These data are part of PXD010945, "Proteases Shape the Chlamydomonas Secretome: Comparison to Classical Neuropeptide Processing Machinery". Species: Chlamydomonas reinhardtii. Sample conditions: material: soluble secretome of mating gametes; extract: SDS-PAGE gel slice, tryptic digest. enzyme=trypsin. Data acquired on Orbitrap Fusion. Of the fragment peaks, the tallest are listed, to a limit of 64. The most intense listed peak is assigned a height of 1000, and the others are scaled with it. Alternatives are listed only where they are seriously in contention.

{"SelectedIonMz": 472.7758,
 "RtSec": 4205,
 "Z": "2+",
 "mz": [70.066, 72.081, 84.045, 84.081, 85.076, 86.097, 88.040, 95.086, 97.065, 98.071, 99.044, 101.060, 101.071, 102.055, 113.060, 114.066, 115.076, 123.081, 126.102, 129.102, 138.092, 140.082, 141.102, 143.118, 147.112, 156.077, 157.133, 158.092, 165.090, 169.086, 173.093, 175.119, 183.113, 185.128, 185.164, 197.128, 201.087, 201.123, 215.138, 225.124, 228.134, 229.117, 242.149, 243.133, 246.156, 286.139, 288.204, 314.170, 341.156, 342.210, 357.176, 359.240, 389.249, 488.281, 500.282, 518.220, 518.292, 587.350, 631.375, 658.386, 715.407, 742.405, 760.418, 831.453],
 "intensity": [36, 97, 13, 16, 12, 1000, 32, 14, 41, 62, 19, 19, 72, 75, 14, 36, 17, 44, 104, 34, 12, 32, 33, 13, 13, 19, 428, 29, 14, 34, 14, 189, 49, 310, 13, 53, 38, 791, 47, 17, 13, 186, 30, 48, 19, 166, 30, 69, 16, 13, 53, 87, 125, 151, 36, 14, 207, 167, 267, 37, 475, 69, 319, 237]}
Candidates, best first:
1. LAELETLR, very strong
Formula: C41H73N11O14 | Calculated monoisotopic mass: 943.5338 Da | Precursor mass error: +3.4 ppm | Matched intensity: 54% | Backbone bonds with an ion: 7 of 7 | Protein: Uncharacterized protein (CHLRE_13g579550v5, A8HTQ3) | Location: 151-158 | Taxon: Chlamydomonas reinhardtii | Neutral mass: 943.537 Da | Residues the ladder does not order: none
Peak identities: 84.045 immonium E-H2O, 86.097 immonium L/I, 102.055 immonium E, 157.133 a2, 158.092 y1-NH3, 173.093 int. AE-CO, 175.119 y1, 185.128 b2, 197.128 int. TL-H2O, 201.087 int. AE, 215.138 int. TL, 225.124 int. EL-H2O, 243.133 int. EL, 288.204 y2, 314.170 b3, 389.249 y3, 500.282 y4-H2O, 518.292 y4, 631.375 y5, 742.405 y6-H2O, 760.418 y6, 831.453 y7